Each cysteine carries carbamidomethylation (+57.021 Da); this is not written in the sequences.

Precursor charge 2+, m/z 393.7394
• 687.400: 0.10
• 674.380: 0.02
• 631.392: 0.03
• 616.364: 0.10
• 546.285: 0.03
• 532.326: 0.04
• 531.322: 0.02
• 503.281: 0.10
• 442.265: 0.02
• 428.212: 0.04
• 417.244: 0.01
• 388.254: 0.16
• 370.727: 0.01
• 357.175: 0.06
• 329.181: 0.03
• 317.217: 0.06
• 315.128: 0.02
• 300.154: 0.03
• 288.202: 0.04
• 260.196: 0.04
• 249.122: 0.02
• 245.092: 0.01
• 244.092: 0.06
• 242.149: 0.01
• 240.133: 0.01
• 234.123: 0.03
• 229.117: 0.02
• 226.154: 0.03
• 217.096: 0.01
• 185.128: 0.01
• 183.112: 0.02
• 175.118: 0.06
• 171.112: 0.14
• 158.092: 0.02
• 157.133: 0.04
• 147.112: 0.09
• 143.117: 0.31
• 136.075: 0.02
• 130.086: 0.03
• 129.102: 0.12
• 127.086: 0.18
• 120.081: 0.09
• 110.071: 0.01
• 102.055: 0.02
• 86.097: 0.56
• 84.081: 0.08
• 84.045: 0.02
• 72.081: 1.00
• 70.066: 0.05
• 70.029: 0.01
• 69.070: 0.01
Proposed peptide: VAIDAGLK
Assignment confidence: 99%
Formula: C35H63N9O11
Calculated monoisotopic mass: 785.4647 Da
Matched intensity: 77%
Cleavages seen: 7 of 7
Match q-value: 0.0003
Protein: Triosephosphate isomerase (PTTT1_LOCUS40567, A0A8J9T2Y1)
Residues: 132-139
Organism: Phaeodactylum tricornutum
Measured neutral mass: 785.464 Da
Stretches of unproven order: none
Ion assignments: 72.081 Imm-V, 84.081 Imm-K-NH3, 86.097 Imm-L/I, 129.102 y1-H2O+, 130.086 y1-NH3+, 143.117 a2+, 147.112 y1+, 157.133 int AI-CO, 171.112 b2+, 185.128 int AI, 229.117 int ID, 242.149 int AGL, 244.092 int DAG, 260.196 y2+, 300.154 int AID, 317.217 y3+, 357.175 int IDAG, 388.254 y4+, 503.281 y5+, 616.364 y6+, 687.400 y7+

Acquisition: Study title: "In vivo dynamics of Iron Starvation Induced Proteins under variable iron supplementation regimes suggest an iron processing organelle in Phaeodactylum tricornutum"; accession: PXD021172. Sample species: Phaeodactylum tricornutum. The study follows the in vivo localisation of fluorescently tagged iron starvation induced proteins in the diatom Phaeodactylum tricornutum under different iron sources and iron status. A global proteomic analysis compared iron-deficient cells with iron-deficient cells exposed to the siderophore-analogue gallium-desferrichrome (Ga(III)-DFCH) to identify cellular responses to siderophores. Sample conditions: material: cells. Digestion: trypsin. Acquisition instrument: Q Exactive Plus.